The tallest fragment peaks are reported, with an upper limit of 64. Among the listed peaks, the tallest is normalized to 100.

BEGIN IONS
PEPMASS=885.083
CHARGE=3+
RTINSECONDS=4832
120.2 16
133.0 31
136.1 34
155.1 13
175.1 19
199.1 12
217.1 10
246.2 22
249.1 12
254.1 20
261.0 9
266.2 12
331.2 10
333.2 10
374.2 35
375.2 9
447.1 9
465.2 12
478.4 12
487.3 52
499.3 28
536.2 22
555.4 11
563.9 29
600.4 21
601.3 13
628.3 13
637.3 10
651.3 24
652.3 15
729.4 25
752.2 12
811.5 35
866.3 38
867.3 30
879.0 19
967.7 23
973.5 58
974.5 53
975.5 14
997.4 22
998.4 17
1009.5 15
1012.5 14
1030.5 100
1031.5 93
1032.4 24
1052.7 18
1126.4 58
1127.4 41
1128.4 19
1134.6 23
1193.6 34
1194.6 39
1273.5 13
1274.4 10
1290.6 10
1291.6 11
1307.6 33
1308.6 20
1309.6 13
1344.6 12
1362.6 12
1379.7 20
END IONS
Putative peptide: AAEEQEALREFMAVMGTEEERAR (90%)
Mods: none
Molecular formula: C109H177N33O40S2
Matched intensity: 15%
Taxon: Mus musculus
Precursor neutral mass: 2652.227 Da
Order not fixed by the main ion series: A2-A7, L8-F11, M12-E18
Peak annotations: y1 175.1, y2 246.2, y4++ 266.2, y12 1379.7, y22++ 1291.6, b7 729.4, b18++ 997.4, b20++ 1126.4, b3-H2O 254.1, immonium F 120.2

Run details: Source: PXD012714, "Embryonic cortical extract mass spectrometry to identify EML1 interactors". The material is from Mus musculus. Recorded for this sample: strain: Swiss; material: embryonic cerebral cortex lysate; time: embryonic day 13.5; extract: Strep-Tactin pull-down, on-bead tryptic digest. Digestion was done with trypsin. Instrument: Orbitrap Fusion; fragmentation: HCD. MS2 resolution: low (0.5 m/z tolerance).